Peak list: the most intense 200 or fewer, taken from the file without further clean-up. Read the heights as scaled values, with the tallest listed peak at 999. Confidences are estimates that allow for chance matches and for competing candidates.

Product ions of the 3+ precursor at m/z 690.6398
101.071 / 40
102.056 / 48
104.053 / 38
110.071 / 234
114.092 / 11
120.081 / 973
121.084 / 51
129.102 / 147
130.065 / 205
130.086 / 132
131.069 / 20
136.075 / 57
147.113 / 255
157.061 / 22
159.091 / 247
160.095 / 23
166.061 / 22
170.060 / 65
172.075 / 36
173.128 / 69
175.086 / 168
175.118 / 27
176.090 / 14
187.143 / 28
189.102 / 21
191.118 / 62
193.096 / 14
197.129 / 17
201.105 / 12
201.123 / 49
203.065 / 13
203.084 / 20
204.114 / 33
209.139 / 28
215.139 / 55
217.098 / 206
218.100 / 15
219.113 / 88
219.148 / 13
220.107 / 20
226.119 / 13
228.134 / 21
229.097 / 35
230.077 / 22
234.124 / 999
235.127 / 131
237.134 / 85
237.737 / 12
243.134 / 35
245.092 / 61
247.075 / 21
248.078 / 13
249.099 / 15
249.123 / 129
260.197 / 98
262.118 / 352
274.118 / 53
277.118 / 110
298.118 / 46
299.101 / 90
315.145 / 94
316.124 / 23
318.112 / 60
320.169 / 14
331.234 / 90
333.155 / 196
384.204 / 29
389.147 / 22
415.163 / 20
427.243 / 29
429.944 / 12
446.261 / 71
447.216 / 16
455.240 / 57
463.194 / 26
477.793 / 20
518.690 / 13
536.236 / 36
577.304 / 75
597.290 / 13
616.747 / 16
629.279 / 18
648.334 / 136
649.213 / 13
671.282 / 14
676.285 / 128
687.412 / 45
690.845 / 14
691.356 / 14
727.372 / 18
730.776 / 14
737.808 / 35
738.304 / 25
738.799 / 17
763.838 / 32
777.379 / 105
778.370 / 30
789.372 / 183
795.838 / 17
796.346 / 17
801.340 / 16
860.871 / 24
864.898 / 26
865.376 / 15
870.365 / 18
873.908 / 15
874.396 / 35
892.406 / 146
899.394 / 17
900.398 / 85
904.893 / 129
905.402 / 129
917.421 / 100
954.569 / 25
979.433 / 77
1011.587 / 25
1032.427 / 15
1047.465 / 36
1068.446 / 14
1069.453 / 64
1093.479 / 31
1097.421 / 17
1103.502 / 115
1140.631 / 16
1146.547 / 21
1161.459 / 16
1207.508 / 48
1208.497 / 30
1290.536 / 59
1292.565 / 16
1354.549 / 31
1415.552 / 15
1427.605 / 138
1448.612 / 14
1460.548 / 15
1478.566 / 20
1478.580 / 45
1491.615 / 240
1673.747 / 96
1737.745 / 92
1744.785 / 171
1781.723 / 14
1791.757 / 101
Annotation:
a2 234.124
imm(F) 120.081
b2 262.118
y1 147.113
y13 1491.615
imm(H) 110.071
b3 333.155
y16-CH4SO 1744.785
y1-H2O 129.102
y8 892.406
y6 648.334
y1-NH3 130.086
a2 13C 235.127
y16++ 904.893
y16++ 13C 905.402
y7 777.379
y16-NH3 1791.757
y2 260.197
y15-CH4SO 1673.747
b3-H2O 315.145
y15 1737.745
y3 331.234
internal FA 219.113
internal VH 237.134
y9 979.433
y5 577.304
y4 446.261
internal FA-CO 191.118
b2-NH3 245.092
internal AMD 318.112
internal AFVH 455.240
imm(F) 13C 121.084
imm(E) 102.056
y11 1207.508
imm(M) 104.053
y13-NH3++ 737.808
y8-H2O 874.396
y12 1354.549
y10 1093.479
internal FVH 384.204
internal VH-CO 209.139
b4-NH3 463.194
y13-NH3++ 13C 738.304
y15-NH3++ 860.871
b3-NH3 316.124
internal AMDA 389.147
internal MD 247.075
internal AM 203.084
y13-NH3++ 13C2 738.799
y14++ 13C 796.346
y14++ 795.838
b10-NH3 1161.459
internal SD 203.065
Ranking: {"NFAFVHM(+15.99)NNSDEAMDAIK": "very strong"}
Modified residues: oxidation on M7; Calculated monoisotopic mass: 2068.8983 Da; Error: -0.3 ppm; Bond coverage: 16 of 17; Protein: RNA-binding motif protein 4.3 (rbm4.3, Q6NXC1); Residues whose order the peaks leave open: N1-F2

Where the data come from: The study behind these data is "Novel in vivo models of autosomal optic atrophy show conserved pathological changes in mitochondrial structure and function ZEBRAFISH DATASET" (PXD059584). Taxonomy: Danio rerio. The digesting enzyme was trypsin. Acquisition was done on Q Exactive. The software merged each recognised isotope cluster into one peak at charge 1.